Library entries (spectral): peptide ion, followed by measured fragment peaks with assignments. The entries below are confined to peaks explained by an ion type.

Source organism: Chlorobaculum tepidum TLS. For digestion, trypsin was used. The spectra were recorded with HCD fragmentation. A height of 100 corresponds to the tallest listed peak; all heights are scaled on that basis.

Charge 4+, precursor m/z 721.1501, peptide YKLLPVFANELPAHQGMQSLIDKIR
197.129 = 79 <PV internal>,
200.140 = 26 <y3-NH3(2+)>,
201.124 = 25 <SL internal>,
229.118 = 18 <ID internal>,
244.093 = 20 <NE internal>,
266.124 = 18 <HQ internal>,
292.166 = 62 <b2>,
306.156 = 25 <PAH internal>,
344.197 = 40 <PVF internal>,
355.271 = 38 <KLL internal>,
387.241 = 23 <b3-H2O>,
405.250 = 66 <b3>,
415.234 = 27 <PVFA internal>,
416.299 = 95 <y3>,
518.336 = 55 <b4>,
531.327 = 49 <y4>,
636.355 = 18 <b11-NH3(2+)>,
644.411 = 46 <y5>,
658.320 = 25 <PVFANE internal>,
713.387 = 78 <y12(2+)>,
714.460 = 23 <b6>,
748.902 = 18 <y13(2+)>,
757.494 = 25 <y6>,
788.757 = 30 <y21(3+)>,
844.529 = 57 <y7>,
853.974 = 55 <y15(2+)>,
861.525 = 29 <b7>,
972.590 = 22 <y8>,
975.521 = 62 <y17(2+)>,
1011.036 = 77 <y18(2+)>,
1046.614 = 24 <b9>,
1076.060 = 24 <y19-NH3(2+)>,
1084.571 = 100 <y19(2+)>,
1160.651 = 94 <y10>,
1175.653 = 41 <b10>,
1182.629 = 33 <y21(2+)>
Match confidence: 0.99

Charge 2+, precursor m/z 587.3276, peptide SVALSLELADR
185.128 = 16 <AL internal>,
187.107 = 80 <b2>,
201.123 = 15 <LS internal>,
215.139 = 11 <LE-CO internal>,
240.134 = 19 <b3-H2O>,
243.134 = 12 <LE internal>,
258.145 = 53 <b3>,
353.217 = 11 <b4-H2O>,
361.183 = 10 <y3>,
474.267 = 23 <y4>,
603.310 = 19 <y5>,
716.394 = 30 <y6>,
803.425 = 100 <y7>,
916.511 = 31 <y8>,
987.547 = 78 <y9>
Match confidence: 0.99

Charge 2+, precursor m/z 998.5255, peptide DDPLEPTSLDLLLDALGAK
183.149 = 52 <PL-CO internal>,
201.123 = 20 <y2-NH3>,
211.144 = 54 <PL internal>,
231.060 = 9 <b2>,
258.144 = 22 <y3-NH3>,
275.172 = 10 <y3>,
300.119 = 8 <a3>,
328.113 = 60 <b3>,
340.186 = 53 <PLE internal>,
413.203 = 14 <a4>,
441.198 = 18 <b4>,
459.291 = 20 <y5>,
514.251 = 16 <PTSLD internal>,
570.242 = 21 <b5>,
574.323 = 15 <y6>,
627.337 = 11 <PTSLDL internal>,
687.403 = 27 <y7>,
800.484 = 11 <y8>,
913.570 = 17 <y9>,
1028.595 = 15 <y10>,
1211.701 = 16 <y12-NH3>,
1426.813 = 100 <y14>
Match confidence: 0.99